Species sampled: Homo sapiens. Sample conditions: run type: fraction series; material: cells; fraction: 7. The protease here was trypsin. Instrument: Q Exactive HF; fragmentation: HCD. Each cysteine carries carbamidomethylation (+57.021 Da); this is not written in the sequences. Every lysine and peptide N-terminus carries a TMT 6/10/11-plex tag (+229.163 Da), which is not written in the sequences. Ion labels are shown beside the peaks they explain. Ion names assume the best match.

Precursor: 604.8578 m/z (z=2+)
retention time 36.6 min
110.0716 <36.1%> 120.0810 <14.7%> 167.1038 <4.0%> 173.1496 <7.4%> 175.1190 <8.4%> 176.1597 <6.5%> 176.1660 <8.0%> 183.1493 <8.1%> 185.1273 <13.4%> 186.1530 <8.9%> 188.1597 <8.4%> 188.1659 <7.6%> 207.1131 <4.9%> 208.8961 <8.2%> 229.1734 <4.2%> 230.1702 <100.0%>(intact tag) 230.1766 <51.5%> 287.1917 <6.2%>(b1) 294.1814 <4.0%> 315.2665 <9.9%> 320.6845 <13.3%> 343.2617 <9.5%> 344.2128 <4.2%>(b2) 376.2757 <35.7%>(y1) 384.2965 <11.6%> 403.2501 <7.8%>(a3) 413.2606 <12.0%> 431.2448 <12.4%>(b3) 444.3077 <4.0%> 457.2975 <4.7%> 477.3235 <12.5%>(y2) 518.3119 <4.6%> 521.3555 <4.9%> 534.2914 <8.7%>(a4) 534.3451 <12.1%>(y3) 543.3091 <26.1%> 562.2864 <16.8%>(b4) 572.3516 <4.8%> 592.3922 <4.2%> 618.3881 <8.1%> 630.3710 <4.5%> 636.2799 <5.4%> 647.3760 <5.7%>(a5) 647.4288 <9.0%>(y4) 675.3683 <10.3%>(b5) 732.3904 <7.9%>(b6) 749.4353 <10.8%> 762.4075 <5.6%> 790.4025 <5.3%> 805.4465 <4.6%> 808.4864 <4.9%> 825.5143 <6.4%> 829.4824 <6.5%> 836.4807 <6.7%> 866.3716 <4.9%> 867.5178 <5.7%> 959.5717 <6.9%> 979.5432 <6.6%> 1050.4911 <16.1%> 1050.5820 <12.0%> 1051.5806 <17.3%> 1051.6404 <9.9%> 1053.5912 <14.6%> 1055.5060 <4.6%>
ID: GGSMLGTK
Est. probability: 99%
Mods: only the fixed ones | Precursor error: +0.8 ppm | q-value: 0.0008 | Source protein: ATP-dependent 6-phosphofructokinase, liver type (PFKL, P17858) | Organism: Homo sapiens | Precursor neutral mass: 1207.701 Da